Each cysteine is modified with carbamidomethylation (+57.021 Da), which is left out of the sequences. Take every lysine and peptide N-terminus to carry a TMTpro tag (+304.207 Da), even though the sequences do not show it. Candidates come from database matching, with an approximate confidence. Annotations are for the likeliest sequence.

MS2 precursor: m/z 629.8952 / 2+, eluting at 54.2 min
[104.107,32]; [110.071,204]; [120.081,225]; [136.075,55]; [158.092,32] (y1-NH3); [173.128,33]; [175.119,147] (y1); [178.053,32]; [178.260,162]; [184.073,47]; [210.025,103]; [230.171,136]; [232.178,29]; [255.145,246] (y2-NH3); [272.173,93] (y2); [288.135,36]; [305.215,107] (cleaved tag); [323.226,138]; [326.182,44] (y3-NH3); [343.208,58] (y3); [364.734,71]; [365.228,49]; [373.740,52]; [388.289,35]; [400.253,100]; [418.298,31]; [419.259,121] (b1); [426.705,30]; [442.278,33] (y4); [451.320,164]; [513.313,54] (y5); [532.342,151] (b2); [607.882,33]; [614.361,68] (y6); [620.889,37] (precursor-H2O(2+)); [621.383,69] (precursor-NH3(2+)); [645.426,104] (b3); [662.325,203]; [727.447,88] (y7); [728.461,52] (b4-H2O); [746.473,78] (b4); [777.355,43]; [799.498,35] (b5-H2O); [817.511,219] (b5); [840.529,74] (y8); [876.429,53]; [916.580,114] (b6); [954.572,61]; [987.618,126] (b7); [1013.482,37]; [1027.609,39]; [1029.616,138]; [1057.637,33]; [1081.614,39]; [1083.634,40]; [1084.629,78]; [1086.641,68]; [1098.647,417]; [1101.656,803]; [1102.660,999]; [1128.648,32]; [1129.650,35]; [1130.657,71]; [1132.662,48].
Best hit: NLITAVAPR (confident)
Modifications: only the fixed ones
Molecular formula: C50[13C]7H100N14[15N]2O15
Calculated monoisotopic mass: 1257.7730 Da
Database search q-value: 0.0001
Residues the ladder does not order: none

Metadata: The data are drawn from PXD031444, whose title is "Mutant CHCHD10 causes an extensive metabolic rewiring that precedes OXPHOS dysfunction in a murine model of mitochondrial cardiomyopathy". The origin of the sample is Mus musculus. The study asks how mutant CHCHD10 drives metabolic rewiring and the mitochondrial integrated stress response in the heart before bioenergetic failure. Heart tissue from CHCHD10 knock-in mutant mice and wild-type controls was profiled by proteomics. Sample details: material: heart. The sample was digested using trypsin. Instrument = Orbitrap Fusion Lumos; fragmentation = HCD.